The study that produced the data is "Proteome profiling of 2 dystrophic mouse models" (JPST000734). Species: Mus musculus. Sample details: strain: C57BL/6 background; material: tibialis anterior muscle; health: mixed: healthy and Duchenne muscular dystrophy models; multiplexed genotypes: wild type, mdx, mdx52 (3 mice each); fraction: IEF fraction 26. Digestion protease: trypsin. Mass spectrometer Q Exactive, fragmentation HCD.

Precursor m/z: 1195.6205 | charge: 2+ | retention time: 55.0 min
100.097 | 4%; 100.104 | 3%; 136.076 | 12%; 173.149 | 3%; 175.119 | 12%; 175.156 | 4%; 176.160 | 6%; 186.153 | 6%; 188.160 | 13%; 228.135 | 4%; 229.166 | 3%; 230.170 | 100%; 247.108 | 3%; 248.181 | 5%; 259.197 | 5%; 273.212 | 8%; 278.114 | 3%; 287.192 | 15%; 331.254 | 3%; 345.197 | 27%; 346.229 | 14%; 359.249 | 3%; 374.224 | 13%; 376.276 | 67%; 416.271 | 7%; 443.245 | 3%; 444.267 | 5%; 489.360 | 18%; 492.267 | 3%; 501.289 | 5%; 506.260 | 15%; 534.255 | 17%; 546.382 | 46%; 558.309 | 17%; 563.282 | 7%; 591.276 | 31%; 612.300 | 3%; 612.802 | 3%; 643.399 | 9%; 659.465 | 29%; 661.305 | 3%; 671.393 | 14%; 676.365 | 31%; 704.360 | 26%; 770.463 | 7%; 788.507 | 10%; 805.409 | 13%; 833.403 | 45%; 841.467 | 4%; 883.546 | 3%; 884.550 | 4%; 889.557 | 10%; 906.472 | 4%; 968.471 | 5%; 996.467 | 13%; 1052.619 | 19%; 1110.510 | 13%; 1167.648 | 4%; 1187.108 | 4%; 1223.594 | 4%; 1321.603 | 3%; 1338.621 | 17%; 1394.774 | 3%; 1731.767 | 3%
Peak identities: 376.28 = y1 +K(tmt), 489.36 = y2 +L, 546.38 = y3 +G, 659.47 = y4 +L, 788.51 = y5 +E, 889.56 = y6 +T, 1052.62 = y7 +Y, 1167.65 = y8 +D, 1394.77 = y10 +NL, 287.19 = b1 +(tmt)-G, 374.22 = b2 +S, 534.26 = b3 +C(cam), 591.28 = b4 +G, 704.36 = b5 +L, 833.40 = b6 +E, 996.47 = b7 +Y, 1110.51 = b8 +N, 1223.59 = b9 +L, 1338.62 = b10 +D, 1731.77 = b13 +YTE, 359.25 = y1-NH3, 1321.60 = b10-NH3, 259.20 = a1, 346.23 = a2, 506.26 = a3, 563.28 = a4, 676.37 = a5, 805.41 = a6, 968.47 = a7, 1187.11 = parent-NH3++, 228.14 = int. NL, 278.11 = int. YN, 136.08 = immonium Y, 230.17 = cleaved tag
Shortlist:
#1 (tmt)-GSC(cam)GLEYNLDYTELGLK(tmt) (confident, 99%)
Modified residues: a TMT 6/10/11-plex tag on the N-terminus, carbamidomethylation on C3 and a TMT 6/10/11-plex tag on K17
Precursor mass error: +1.0 ppm
Share of listed intensity explained: 76%
Bonds covered: 16 of 16
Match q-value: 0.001
Source protein: Store-operated calcium entry-associated regulatory factor (Saraf, Q8R3Q0)
Position in protein: 129-145
Organism: Mus musculus